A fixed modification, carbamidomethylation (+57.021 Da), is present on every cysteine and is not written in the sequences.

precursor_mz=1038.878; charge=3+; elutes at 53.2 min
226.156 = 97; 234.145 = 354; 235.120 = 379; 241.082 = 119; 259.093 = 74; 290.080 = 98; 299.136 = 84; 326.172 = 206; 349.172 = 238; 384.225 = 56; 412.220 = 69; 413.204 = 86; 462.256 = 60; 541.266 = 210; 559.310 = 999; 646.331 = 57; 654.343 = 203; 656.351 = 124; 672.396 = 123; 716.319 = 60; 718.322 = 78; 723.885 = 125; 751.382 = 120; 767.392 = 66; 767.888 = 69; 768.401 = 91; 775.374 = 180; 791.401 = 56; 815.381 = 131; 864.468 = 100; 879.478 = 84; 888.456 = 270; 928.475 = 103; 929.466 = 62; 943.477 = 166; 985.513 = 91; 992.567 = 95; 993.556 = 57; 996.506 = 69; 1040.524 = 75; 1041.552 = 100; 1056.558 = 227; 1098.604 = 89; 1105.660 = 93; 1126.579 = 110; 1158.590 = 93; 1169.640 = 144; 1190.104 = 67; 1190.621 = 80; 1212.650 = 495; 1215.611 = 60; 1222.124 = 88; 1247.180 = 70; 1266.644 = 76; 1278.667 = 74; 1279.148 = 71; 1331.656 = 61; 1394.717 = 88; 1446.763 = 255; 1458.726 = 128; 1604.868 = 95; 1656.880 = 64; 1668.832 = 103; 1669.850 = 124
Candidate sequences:
#1 KPPM(+15.99)TCLVLICEPIPHPSNIEIPLDSK	0.90
Calculated mass: 3113.5963 Da
Matched intensity: 62%
Cleavages seen: 12 of 26
Taxon: Homo sapiens
Residues the ladder does not order: K1-P2, P3-V8, C11-E12, P13-I14, P15-H16, P17-E21, S26-K27
Ions assigned:
226.156	b2
234.145	y2
235.120	int. PH
290.080	int. CE
299.136	int. PSN
326.172	int. PLD
349.172	y3
412.220	int. PSNI
413.204	int. PLDS
462.256	y4
541.266	int. PSNIE
559.310	y5
646.331	int. PHPSNI
654.343	int. PSNIEI
672.396	y6
723.885	y13 2+
879.478	b8-CH4SO
943.477	b8
992.567	b9-CH4SO
1056.558	b9
1169.640	b10
1212.650	y11
1222.124	b21 2+
1278.667	b22 2+
1394.717	b12-CH4SO
1446.763	y13
1458.726	b12
1604.868	b14-CH4SO

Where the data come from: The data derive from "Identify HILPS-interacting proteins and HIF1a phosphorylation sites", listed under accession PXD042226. Source species: Homo sapiens. Sample details: material: in vitro kinase reaction (recombinant GST-HIF1a); treatment: kinase: PLK1 T210D (active). The sample was digested using trypsin. Spectra from Q Exactive, fragmentation method HCD.